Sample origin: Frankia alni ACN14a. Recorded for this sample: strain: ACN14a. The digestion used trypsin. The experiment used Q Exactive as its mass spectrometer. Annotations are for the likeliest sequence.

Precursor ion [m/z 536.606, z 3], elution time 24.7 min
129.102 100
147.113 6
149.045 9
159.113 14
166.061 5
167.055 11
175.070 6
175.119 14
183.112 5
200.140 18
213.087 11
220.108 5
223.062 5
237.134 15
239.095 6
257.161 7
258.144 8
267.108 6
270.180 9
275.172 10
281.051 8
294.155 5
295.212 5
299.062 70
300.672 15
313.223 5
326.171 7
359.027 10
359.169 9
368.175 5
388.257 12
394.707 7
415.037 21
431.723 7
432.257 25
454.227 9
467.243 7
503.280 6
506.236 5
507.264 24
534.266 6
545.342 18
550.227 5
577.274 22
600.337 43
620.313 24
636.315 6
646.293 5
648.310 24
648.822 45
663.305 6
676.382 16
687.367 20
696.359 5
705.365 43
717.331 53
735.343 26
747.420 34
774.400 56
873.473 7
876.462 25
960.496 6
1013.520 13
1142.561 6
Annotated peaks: 147.113 [y1 +K], 275.172 [y2 +Q], 388.257 [y3 +L], 503.280 [y4 +D], 600.337 [y5 +P], 300.672 [y5++], 687.367 [y6 +S], 774.400 [y7 +S], 873.473 [y8 +V], 960.496 [y9 +S], 237.134 [b2 +VH], 294.155 [b3 +G], 506.236 [b5 +PD], 577.274 [b6 +A], 648.310 [b7 +A], 735.343 [b8 +S], 368.175 [b8++], 129.102 [y1-H2O], 257.161 [y2-H2O], 258.144 [y2-NH3], 1013.520 [y10-H2O], 507.264 [y10-H2O++], 648.822 [y13-H2O++], 717.331 [b8-H2O], 359.169 [b8-H2O++], 620.313 [a7], 175.070 [internal SS], 213.087 [internal PD], 326.171 [internal PDL], 454.227 [internal PDLQ]
Best hit: VHGPDAASVSSPDLQK
Conf.: 99%
Mods: none; Formula: C68H110N20O25; Observed mass: 1606.796 Da; Residues whose order the peaks leave open: V1-H2, P4-D5
Probably mixed in: AKLGPEHEAMIGTVR, 3+, precursor 536.96. Ions: 175.119 [y1], 200.140 [b2], 313.223 [b3], 432.257 [y4], 545.342 [y5], 676.382 [y6], 747.420 [y7], 876.462 [y8], 1142.561 [y10]